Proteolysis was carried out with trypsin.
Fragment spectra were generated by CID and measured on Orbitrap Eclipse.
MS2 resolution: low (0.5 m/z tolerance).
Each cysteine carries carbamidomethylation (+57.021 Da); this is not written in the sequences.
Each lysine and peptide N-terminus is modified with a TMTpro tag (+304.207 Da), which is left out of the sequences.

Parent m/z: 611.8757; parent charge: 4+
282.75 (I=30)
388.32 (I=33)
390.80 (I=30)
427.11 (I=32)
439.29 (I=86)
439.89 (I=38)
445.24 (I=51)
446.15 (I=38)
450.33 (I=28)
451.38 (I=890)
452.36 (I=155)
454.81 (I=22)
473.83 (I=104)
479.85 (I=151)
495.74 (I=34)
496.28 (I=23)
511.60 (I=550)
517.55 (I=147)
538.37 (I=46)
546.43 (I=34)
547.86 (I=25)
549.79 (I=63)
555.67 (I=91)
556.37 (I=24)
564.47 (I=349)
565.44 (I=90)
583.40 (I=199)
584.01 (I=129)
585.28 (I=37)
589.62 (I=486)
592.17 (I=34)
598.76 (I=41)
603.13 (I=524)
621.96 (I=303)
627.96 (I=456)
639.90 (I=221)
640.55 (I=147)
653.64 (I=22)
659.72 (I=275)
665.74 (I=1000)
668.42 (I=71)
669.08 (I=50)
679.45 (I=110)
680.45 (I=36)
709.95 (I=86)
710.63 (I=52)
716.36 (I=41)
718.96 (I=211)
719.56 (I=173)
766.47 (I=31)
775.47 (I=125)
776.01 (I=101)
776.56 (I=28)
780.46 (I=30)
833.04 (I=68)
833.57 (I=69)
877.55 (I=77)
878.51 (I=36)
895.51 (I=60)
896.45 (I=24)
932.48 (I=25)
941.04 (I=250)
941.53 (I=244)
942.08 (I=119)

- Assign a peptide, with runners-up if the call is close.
  KVTEVLGTLDTDLK
Match probability: 0.99
Could also be: none

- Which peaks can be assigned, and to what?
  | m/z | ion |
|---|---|
| 451.38 | y1 |
| 452.36 | y1 isotope |
| 555.67 | y7++ |
| 564.47 | y2 |
| 565.44 | y2 isotope |
| 583.40 | b5++ |
| 584.01 | y8++ |
| 639.90 | b6++ |
| 640.55 | y9++ |
| 659.72 | b7-H2O++ |
| 679.45 | y3 |
| 680.45 | y3 isotope |
| 709.95 | b8-H2O++ |
| 718.96 | b8++ |
| 775.47 | b9++ |
| 780.46 | y4 |
| 833.04 | b10++ |
| 877.55 | y5-H2O |
| 895.51 | y5 |
| 896.45 | y5 isotope |
| 941.04 | b12++ |